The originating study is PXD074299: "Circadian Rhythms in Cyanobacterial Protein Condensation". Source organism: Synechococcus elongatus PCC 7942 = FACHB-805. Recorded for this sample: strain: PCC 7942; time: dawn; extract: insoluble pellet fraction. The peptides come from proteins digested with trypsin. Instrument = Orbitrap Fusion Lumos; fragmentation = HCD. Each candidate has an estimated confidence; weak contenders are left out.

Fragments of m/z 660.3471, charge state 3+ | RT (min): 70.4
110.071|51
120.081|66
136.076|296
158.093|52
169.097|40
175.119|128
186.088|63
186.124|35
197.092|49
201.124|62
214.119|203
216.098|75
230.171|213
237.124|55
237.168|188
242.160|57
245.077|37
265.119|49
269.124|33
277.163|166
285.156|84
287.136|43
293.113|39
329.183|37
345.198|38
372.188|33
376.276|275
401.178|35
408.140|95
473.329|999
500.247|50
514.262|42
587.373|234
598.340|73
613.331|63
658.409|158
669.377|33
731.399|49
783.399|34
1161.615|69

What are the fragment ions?
- 376.28: y1
- 473.33: y2
- 237.17: y2++
- 587.37: y3
- 658.41: y4
- 214.12: b2
- 285.16: b3
- 372.19: b4
- 500.25: b5
- 613.33: b6
- 731.40: y11-H2O++
- 197.09: b2-NH3
- 783.40: b8-H2O
- 186.12: a2
- 158.09: int(NA-CO)
- 186.09: int(NA)
- 201.12: int(LS)
- 216.10: int(SQ)
- 237.12: int(TY-CO)
- 245.08: int(ED)
- 265.12: int(TY)
- 269.12: int(ASQ-H2O)
- 287.14: int(ASQ)
- 293.11: int(YE)
- 329.18: int(SQL)
- 401.18: int(NASQ)
- 408.14: int(YED)
- 136.08: imm(Y)
- 230.17: intact tag

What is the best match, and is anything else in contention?
- VNASQLSTYEDLANPK(+229.16) [0.99]